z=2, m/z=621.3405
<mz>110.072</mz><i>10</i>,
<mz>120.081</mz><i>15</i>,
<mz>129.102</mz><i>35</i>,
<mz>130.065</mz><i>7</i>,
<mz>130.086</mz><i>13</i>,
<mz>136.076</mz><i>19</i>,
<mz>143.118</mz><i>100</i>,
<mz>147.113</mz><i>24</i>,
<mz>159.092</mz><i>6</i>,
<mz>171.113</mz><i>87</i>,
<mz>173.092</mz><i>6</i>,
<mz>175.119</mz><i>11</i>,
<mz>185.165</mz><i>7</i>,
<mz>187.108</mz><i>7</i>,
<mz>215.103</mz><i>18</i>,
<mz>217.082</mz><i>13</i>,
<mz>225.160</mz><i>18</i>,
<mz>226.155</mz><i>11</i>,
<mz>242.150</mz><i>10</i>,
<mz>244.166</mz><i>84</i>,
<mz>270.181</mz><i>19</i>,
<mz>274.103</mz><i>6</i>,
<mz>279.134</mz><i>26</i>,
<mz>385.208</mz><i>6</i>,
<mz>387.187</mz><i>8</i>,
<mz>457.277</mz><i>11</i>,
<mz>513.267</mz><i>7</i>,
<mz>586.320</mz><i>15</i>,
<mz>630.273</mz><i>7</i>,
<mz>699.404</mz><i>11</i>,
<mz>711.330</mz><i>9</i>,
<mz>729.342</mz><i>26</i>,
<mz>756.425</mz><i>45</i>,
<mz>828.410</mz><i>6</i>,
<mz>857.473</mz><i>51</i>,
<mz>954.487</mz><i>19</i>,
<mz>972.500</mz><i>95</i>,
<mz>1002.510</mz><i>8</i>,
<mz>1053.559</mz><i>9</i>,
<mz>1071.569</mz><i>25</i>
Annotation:
129.102  y1-H2O
130.086  y1-NH3
143.118  a2
147.113  y1
171.113  b2
187.108  int. VD-CO
215.103  int. VD
217.082  int. DT
226.155  y2-H2O
244.166  y2
270.181  b3
274.103  int. DTG
385.208  b4
387.187  int. DTGL
457.277  y4
586.320  y5
699.404  y6
756.425  y7
857.473  y8
954.487  y9-H2O
972.500  y9
1053.559  y10-H2O
1071.569  y10
Candidate sequences:
1. GLVDTGLENVPK [99%]
Modifications: none
Theoretical neutral mass: 1240.6663 Da
Backbone bonds with an ion: 9 of 11
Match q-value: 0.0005
Precursor neutral mass: 1240.666 Da

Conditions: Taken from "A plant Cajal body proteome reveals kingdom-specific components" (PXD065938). Taxonomy: Nicotiana benthamiana. Recorded for this sample: material: leaf; extract: streptavidin-enriched biotinylated proteins; treatment: biotin labelling; method: Q Exactive HF, top7; pooled peak list. The peptides come from proteins digested with trypsin. Multiply charged fragments may be listed at their singly charged m/z, since the data were charge-deconvoluted.